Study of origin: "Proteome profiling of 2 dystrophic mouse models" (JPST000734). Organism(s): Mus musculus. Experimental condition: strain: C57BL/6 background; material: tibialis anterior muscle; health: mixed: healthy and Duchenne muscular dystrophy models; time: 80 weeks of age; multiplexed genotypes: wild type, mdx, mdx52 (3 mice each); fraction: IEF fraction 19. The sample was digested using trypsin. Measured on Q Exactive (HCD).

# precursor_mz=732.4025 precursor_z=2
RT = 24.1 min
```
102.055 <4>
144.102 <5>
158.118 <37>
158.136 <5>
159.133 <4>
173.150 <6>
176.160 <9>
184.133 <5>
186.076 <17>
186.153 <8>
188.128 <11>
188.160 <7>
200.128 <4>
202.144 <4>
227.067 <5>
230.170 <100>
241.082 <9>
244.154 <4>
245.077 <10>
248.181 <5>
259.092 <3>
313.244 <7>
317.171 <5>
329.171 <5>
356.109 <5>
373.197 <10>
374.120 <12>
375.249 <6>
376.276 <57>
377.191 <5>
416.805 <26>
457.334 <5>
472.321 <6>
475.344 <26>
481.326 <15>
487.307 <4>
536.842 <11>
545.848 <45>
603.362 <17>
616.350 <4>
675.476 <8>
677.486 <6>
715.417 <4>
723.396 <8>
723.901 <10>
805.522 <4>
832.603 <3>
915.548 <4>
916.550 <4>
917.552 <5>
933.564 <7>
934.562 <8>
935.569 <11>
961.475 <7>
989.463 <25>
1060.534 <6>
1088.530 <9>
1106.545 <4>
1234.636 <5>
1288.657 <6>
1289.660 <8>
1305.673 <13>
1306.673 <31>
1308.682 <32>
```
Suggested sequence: [+42.0106]-SEDEEK[+229.1629]VK[+229.1629] (0.99)
Elemental formula: C57[13C]8H108N12[15N]2O23 | Calculated mass: 1462.7921 Da | Precursor error: -1.1 ppm | Cleavages seen: 6 of 7 | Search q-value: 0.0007 | Protein match: Syntaxin-17 (Stx17, Q9D0I4) | Residues: 2-9 | Precursor neutral mass: 1462.790 Da | Stretches of unproven order: S1-E2
Assignments:
```
102.055 <4> "a1"
144.102 <5> "?"
158.118 <37> "?"
158.136 <5> "?"
159.133 <4> "?"
173.150 <6> "?"
176.160 <9> "?"
184.133 <5> "?"
186.076 <17> "?"
186.153 <8> "?"
188.128 <11> "?"
188.160 <7> "?"
200.128 <4> "?"
202.144 <4> "?"
227.067 <5> "?"
230.170 <100> "whole tag"
241.082 <9> "b2-H2O"
244.154 <4> "?"
245.077 <10> "?"
248.181 <5> "?"
259.092 <3> "b2"
313.244 <7> "?"
317.171 <5> "?"
329.171 <5> "?"
356.109 <5> "b3-H2O"
373.197 <10> "?"
374.120 <12> "b3"
375.249 <6> "?"
376.276 <57> "y1"
377.191 <5> "?"
416.805 <26> "?"
457.334 <5> "y2-H2O"
472.321 <6> "y4-H2O++"
475.344 <26> "y2"
481.326 <15> "y4++"
487.307 <4> "?"
536.842 <11> "y5-H2O++"
545.848 <45> "y5++"
603.362 <17> "y6++"
616.350 <4> "internal-EEK[+229.1629]"
675.476 <8> "?"
677.486 <6> "?"
715.417 <4> "internal-EEK[+229.1629]V"
723.396 <8> "prec-H2O++"
723.901 <10> "prec-H2O++ isotope"
805.522 <4> "?"
832.603 <3> "y3"
915.548 <4> "?"
916.550 <4> "?"
917.552 <5> "?"
933.564 <7> "?"
934.562 <8> "?"
935.569 <11> "?"
961.475 <7> "?"
989.463 <25> "b6"
1060.534 <6> "a7"
1088.530 <9> "b7"
1106.545 <4> "?"
1234.636 <5> "?"
1288.657 <6> "?"
1289.660 <8> "?"
1305.673 <13> "?"
1306.673 <31> "?"
1308.682 <32> "?"
```